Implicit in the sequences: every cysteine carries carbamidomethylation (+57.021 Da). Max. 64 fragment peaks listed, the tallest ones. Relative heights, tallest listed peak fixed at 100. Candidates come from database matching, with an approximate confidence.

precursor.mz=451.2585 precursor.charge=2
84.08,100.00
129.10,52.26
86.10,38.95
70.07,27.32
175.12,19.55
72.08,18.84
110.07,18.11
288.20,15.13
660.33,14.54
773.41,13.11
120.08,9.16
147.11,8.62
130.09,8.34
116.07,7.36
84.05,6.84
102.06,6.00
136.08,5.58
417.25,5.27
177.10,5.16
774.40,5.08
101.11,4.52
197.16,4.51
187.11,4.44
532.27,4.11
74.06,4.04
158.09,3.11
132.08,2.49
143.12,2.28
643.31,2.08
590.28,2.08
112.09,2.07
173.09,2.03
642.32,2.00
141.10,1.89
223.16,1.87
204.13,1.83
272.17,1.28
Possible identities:
1. KLQDEIR, secure
Chemical formula: C38H68N12O13
Intensity explained: 55%
Cleavages seen: 6 of 6
Neutral mass: 900.502 Da
Order not fixed by the main ion series: none
Annotated peaks:
84.08,100.00 imm(K-NH3)
129.10,52.26 ?
86.10,38.95 imm(L/I)
70.07,27.32 ?
175.12,19.55 y1
72.08,18.84 ?
110.07,18.11 ?
288.20,15.13 y2
660.33,14.54 y5
773.41,13.11 y6
120.08,9.16 ?
147.11,8.62 ?
130.09,8.34 ?
116.07,7.36 ?
84.05,6.84 imm(E-H2O)
102.06,6.00 imm(E)
136.08,5.58 ?
417.25,5.27 y3
177.10,5.16 ?
774.40,5.08 ?
101.11,4.52 a1
197.16,4.51 ?
187.11,4.44 ?
532.27,4.11 y4
74.06,4.04 ?
158.09,3.11 y1-NH3
132.08,2.49 ?
143.12,2.28 ?
643.31,2.08 y5-NH3
590.28,2.08 ?
112.09,2.07 imm(R-NH3)
173.09,2.03 ?
642.32,2.00 y5-H2O
141.10,1.89 ?
223.16,1.87 ?
204.13,1.83 ?
272.17,1.28 ?

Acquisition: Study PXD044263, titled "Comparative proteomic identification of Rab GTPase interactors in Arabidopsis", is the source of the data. In terms of species, the sample is from Arabidopsis thaliana. Sample details: strain: Col-0; material: roots; treatment: naphthyl acetic acid; dose: 5 µM; time: 3 days after treatment (17 days growth); medium: 0.3x Murashige and Skoog, 1% sucrose, liquid; extract: anti-GFP co-immunoprecipitation of crosslinked microsomes. The proteins had been digested by trypsin. Acquisition was done on Q Exactive.